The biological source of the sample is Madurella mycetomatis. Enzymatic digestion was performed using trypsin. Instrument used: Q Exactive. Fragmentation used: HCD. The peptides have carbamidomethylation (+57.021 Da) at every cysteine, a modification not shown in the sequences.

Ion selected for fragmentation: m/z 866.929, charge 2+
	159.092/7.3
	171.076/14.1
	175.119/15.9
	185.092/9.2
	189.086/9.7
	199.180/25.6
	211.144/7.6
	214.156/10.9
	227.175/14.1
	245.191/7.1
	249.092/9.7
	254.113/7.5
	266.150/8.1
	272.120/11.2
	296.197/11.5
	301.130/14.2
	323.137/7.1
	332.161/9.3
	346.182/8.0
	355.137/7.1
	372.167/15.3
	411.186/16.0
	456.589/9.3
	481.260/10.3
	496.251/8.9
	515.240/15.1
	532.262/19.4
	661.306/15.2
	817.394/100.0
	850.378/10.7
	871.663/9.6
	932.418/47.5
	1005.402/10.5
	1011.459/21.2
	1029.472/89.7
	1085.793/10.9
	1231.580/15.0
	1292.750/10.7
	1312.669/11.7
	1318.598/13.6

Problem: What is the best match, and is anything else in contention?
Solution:
* ILSTSTTPN(+0.98)GVEWNGR (confidence 99%)

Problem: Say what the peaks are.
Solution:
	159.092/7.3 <imm(W)>
	171.076/14.1 <internal ST-H2O>
	175.119/15.9 <y1>
	185.092/9.2 <?>
	189.086/9.7 <internal ST>
	199.180/25.6 <a2>
	211.144/7.6 <?>
	214.156/10.9 <?>
	227.175/14.1 <b2>
	245.191/7.1 <?>
	249.092/9.7 <?>
	254.113/7.5 <?>
	266.150/8.1 <?>
	272.120/11.2 <?>
	296.197/11.5 <b3-H2O>
	301.130/14.2 <internal WN>
	323.137/7.1 <?>
	332.161/9.3 <?>
	346.182/8.0 <y3>
	355.137/7.1 <?>
	372.167/15.3 <?>
	411.186/16.0 <?>
	456.589/9.3 <?>
	481.260/10.3 <?>
	496.251/8.9 <?>
	515.240/15.1 <y9++>
	532.262/19.4 <y4>
	661.306/15.2 <y5>
	817.394/100.0 <y7>
	850.378/10.7 <?>
	871.663/9.6 <?>
	932.418/47.5 <y8>
	1005.402/10.5 <?>
	1011.459/21.2 <y9-H2O>
	1029.472/89.7 <y9>
	1085.793/10.9 <?>
	1231.580/15.0 <?>
	1292.750/10.7 <?>
	1312.669/11.7 <?>
	1318.598/13.6 <y12>

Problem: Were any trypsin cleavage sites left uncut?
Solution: It has none.

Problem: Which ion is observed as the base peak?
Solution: The m/z 817.394 peak is y7, meaning the last 7 residues (GVEWNGR), charge 1+.

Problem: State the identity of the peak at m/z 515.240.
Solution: The peak at m/z 515.240 is y9++: the last 9 residues (PNGVEWNGR), charge 2+.